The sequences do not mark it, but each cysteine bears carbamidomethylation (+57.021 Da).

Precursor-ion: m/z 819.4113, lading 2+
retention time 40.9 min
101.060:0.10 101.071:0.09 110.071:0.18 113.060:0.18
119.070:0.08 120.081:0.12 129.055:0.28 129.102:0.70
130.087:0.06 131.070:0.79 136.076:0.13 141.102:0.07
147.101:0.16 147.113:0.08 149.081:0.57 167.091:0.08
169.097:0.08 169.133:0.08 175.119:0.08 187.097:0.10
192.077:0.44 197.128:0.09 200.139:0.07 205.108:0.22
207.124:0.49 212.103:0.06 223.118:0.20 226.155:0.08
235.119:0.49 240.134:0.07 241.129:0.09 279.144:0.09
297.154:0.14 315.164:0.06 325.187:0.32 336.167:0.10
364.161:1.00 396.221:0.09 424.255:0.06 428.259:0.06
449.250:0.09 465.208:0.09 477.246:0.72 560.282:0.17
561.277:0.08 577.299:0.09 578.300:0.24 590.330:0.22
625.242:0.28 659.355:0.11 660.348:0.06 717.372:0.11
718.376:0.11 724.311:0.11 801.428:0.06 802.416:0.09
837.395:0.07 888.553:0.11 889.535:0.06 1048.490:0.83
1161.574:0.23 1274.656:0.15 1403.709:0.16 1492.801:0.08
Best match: (+26)-AHEILPNLVCCSAK [0.90]
Modifications: an acetaldehyde adduct on the N-terminus
Monoisotopic mass: 1636.8065 Da
Precursor mass error: +0.9 ppm
Bond coverage: 9 of 13
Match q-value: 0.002
Species: Homo sapiens
Labelled peaks: 364.16: b3 | 1048.49: y9 | 477.25: b4 | 129.10: y1-H2O | 207.12: a2 | 235.12: b2 | 325.19: int LPN | 625.24: y5 | 578.30: b10-H2O^2 | 1161.57: y10 | 590.33: b5 | 110.07: imm. H | 1403.71: y12 | 1274.66: y11 | 724.31: y6 | 336.17: a3 | 465.21: y4 | 449.25: a4 | 147.11: y1 | 200.14: y2-H2O | 837.40: y7 | 424.26: int PNLV | 212.10: int PN | 801.43: b7 | 130.09: y1-NH3

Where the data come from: The sample was obtained from Homo sapiens. Recorded for this sample: material: cultured cells incubated with human plasma; treatment: human plasma and biotin (TurboID proximity labeling); extract: streptavidin pull-down of biotinylated proteins. Enzyme used for proteolysis: trypsin. Instrument = Q Exactive; fragmentation = HCD.